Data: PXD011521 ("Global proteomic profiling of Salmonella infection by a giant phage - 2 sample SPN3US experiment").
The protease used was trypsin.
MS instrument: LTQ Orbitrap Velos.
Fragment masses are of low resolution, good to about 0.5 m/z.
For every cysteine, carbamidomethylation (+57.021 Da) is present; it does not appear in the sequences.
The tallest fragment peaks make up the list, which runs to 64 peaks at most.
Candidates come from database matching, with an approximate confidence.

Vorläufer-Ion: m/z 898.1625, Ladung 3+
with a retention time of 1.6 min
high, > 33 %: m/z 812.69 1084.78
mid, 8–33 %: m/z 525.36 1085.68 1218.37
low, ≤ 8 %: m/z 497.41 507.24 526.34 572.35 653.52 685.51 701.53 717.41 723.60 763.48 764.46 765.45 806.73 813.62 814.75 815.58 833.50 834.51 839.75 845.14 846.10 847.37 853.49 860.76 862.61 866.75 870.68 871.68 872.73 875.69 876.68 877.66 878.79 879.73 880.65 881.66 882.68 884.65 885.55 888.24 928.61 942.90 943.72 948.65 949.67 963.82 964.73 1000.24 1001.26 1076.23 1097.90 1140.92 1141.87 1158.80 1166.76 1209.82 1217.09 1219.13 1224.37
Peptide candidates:
* TGVPGIPAN(+0.98)STLVFDVELLDIKPAPK 70%
* anything else 30%
Ions assigned: {"y(20)^2": 1084.78, "y(23)^2 +PGI": 1218.37, "y(23)^3": 812.69, "b(6)": 525.36, "b(6) iso1": 526.34}